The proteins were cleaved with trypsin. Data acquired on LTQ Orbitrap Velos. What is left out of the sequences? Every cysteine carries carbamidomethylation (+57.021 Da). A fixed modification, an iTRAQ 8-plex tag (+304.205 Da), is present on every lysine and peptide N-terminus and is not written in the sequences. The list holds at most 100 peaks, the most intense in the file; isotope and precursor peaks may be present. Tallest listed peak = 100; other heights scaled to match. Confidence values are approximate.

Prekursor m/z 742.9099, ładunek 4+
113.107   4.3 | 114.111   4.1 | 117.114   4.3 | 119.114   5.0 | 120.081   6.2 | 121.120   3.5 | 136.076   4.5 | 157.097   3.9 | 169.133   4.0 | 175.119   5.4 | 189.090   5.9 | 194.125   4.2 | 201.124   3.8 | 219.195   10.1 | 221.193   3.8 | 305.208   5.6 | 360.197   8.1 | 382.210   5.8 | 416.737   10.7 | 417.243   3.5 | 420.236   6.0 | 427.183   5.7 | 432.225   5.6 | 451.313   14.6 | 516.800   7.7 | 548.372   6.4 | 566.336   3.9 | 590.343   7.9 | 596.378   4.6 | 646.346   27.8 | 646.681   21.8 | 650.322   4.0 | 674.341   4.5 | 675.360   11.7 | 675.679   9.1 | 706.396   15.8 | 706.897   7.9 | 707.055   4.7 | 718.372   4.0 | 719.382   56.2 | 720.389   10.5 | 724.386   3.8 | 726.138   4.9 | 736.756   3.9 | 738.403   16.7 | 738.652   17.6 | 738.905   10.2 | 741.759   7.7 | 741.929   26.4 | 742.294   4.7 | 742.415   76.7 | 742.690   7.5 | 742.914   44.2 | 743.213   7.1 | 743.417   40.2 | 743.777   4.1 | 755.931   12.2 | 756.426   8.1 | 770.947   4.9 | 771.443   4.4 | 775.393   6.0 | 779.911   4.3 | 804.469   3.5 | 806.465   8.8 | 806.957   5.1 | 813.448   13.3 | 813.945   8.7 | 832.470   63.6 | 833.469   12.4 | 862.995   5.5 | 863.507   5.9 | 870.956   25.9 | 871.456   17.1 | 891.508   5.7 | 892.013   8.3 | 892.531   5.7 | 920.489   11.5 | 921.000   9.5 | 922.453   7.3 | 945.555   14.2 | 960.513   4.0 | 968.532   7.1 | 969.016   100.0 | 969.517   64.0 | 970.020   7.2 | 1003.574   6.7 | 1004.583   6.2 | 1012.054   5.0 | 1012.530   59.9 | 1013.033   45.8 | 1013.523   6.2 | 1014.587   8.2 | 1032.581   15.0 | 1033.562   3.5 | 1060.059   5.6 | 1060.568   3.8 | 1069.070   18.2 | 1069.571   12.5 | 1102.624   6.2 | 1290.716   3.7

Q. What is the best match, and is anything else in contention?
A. N(+0.98)GLEILSPVDDVGKFTIEAGER
Estimated confidence: 99%

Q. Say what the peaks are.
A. 113.107 reporter ion, 114.111 reporter ion, 117.114 reporter ion, 119.114 reporter ion, 121.120 reporter ion, 157.097 int VG, 175.119 y1, 201.124 int LS, 420.236 b1, 427.183 int PVDD, 432.225 y4, 590.343 b3, 646.346 y15+++, 646.681 y15+++ iso1, 674.341 y6, 675.360 y16+++, 706.396 y10++, 706.897 y10++ iso1, 719.382 b4, 720.389 b4 iso1, 738.403 p-H2O++++, 738.652 p-NH3++++, 738.905 p-NH3++++ iso1, 755.931 y11++, 756.426 y11++ iso1, 775.393 y7, 813.448 y12++, 813.945 y12++ iso1, 832.470 b5, 833.469 b5 iso1, 870.956 y13++, 871.456 y13++ iso1, 920.489 y14++, 922.453 y8, 945.555 b6, 960.513 y15-NH3++, 969.016 y15++, 969.517 y15++ iso1, 970.020 y15++ iso2, 1012.530 y16++, 1013.033 y16++ iso1, 1014.587 b7-H2O, 1032.581 b7, 1060.059 y17-H2O++, 1060.568 y17-H2O++ iso1, 1069.070 y17++, 1069.571 y17++ iso1